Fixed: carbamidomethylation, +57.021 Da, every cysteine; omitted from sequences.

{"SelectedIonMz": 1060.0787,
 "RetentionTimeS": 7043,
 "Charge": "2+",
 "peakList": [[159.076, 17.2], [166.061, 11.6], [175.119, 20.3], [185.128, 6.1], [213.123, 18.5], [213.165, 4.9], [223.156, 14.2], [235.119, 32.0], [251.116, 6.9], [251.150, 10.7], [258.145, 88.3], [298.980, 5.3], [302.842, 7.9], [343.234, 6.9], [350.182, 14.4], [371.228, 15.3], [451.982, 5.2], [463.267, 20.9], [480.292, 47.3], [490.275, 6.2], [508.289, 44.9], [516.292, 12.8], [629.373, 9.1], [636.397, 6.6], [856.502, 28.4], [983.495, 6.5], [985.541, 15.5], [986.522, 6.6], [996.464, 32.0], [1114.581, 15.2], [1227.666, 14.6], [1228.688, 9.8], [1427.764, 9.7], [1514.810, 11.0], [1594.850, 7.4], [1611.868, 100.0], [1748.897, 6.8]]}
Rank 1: SAVIHPSSIIEEGAVIGANVR (prob. 0.99)
Formula: C92H155N27O30
Backbone bonds with an ion: 12 of 20
Protein match: Acyl-[acyl-carrier-protein]--UDP-N-acetylglucosamine O-acyltransferase (lpxA, B4F258)
Location: 5-25
Peak identities: 175.119 y1, 516.292 y5, 629.373 y6, 856.502 y9, 985.541 y10, 1114.581 y11, 1227.666 y12, 1514.810 y15, 1611.868 y16, 159.076 b2, 258.145 b3, 371.228 b4, 508.289 b5, 1594.850 y16-NH3, 490.275 b5-H2O, 343.234 a4, 480.292 a5, 223.156 int. IH-CO, 235.119 int. HP, 251.150 int. IH

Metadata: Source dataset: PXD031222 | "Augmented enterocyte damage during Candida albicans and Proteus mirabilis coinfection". Organisms in this study: Candida albicans and Proteus mirabilis HI4320. Recorded for this sample: strain: HI4320; medium: KBM cell culture medium; treatment: none (unconditioned medium); time: 5 h. Proteins were cut into peptides with trypsin. MS used: Q Exactive HF.